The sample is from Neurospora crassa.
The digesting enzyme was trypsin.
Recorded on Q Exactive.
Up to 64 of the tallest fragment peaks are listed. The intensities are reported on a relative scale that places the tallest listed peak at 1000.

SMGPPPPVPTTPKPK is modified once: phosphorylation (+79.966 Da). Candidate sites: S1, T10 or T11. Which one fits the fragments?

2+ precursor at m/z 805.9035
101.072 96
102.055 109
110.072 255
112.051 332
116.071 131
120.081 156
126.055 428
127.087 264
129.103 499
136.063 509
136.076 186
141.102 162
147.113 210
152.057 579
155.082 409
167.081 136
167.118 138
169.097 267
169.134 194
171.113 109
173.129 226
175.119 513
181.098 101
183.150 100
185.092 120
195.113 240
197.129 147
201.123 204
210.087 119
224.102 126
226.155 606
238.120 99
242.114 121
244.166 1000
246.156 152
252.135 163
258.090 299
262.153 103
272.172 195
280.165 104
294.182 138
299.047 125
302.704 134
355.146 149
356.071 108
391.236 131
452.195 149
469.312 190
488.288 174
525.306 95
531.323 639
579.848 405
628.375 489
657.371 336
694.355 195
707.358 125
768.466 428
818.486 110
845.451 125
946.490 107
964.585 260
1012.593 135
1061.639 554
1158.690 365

S(ph)MGPPPPVPTTPKPK, with S1 as the site. A modification at S1 accounts for y10 2+ at 531.323, y12 2+ at 628.375 and y10 at 1061.639, whereas one at T10 does not. A fit to y10 2+ at 531.323, y12 2+ at 628.375 and y10 at 1061.639 is obtained with S1 and not with T11.

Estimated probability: 0.99
Peak annotations: y1 (147.11); y2 (244.17); y4 (469.31); y7 (768.47); y9 (964.59); y10 (1061.64); y10 2+ (531.32); y11 (1158.69); y11 2+ (579.85); y12 2+ (628.38); b2 (299.05); b3 (356.07); y1-H2O (129.10); y2-H2O (226.16); b3-H3PO4 (258.09); b4-H3PO4 (355.15); b5-H3PO4 (452.20); GPP internal (252.14); PPV internal (294.18); PPPV internal (391.24); PPPPV internal (488.29); PTTPK internal (525.31)